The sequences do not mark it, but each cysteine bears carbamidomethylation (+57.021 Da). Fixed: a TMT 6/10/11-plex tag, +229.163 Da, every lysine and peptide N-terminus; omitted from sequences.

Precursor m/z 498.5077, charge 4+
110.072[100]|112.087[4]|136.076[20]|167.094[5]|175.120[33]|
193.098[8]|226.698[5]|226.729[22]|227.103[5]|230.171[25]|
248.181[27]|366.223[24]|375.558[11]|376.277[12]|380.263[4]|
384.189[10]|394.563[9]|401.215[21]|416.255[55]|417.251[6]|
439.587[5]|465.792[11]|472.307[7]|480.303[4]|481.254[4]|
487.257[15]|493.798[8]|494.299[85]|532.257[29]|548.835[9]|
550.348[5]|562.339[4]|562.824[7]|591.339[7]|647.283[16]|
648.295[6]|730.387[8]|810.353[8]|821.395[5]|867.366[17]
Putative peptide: EKDVGHGYDMPER
Certainty: 90%
Other contenders: -
Modified residues: only the fixed ones
Elemental formula: C80[13C]8H137N21[15N]2O27S
Error: +1.6 ppm
Explained intensity: 75%
Bonds covered: 9 of 12
Precursor neutral mass: 1990.002 Da
Stretches of unproven order: E1-D3, P11-E12
Fragment ions: 175.12 y1, 401.22 y3, 532.26 y4, 647.28 y5, 810.35 y6, 867.37 y7, 416.26 b3^2+, 465.79 b4^2+, 494.30 b5^2+, 562.82 b6^2+, 375.56 b6^3+, 591.34 b7^2+, 394.56 b7^3+, 730.39 b9^2+, 487.26 b9^3+, 384.19 y3-17, 227.10 int(PE), 110.07 imm. H, 112.09 imm. R-17, 136.08 imm. Y, 230.17 cleaved tag, 648.30 y5 M+1

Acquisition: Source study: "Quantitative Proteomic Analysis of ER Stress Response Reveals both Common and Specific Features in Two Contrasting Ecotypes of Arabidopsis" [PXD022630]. The sample comes from Arabidopsis thaliana. Protease: trypsin. For these measurements the instrument was Q Exactive and fragmentation was done by HCD.